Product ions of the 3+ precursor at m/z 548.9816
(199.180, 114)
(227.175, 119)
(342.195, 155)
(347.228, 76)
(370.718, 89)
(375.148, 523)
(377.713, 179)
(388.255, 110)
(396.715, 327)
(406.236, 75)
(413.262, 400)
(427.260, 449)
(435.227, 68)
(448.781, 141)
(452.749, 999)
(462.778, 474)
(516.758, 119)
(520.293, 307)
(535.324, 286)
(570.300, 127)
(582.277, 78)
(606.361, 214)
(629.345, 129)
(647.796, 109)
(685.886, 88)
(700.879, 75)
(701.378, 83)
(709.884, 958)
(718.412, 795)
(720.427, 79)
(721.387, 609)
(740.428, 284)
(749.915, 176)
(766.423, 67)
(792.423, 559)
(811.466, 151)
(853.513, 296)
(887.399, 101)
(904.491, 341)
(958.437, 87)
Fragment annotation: 388.255: y3, 535.324: y4, 606.361: y5, 721.387: y6, 792.423: y7, 396.715: y7++, 709.884: y12++, 766.423: y13++, 227.175: b2, 740.428: b6, 370.718: b6++, 853.513: b7, 427.260: b7++, 462.778: b8++, 520.293: b9++, 629.345: b11++, 685.886: b12++, 749.915: b13++, 700.879: y12-H2O++, 199.180: a2, 701.378: y12-H2O++ isotope
Hits:
1) LLIRDEIADAFLQK - 0.99
Elemental formula: C75H125N19O22; Calculated mass: 1643.9247 Da; Precursor error: -1.0 ppm; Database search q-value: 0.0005; Measured neutral mass: 1643.923 Da; Residues whose order the peaks leave open: I3-E6

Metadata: The study develops a proteomic stable isotope probing method that identifies and quantifies 15N incorporation into thousands of proteins from microbial community samples. It was validated with acid mine drainage biofilm standards of known 15N enrichment and then used to follow 15N flow from established into regrowing biofilms over time. These runs are repeat injections of one dynamic SIP sample at the first time point. Conditions of this sample: organism: acid mine drainage microbial community; material: biofilm; time: time point 0; setting: laboratory bioreactor, 40 °C, aerobic. Protein digestion was performed with trypsin. Mass spectrometer: LTQ Orbitrap Velos. Fragmentation method: CID.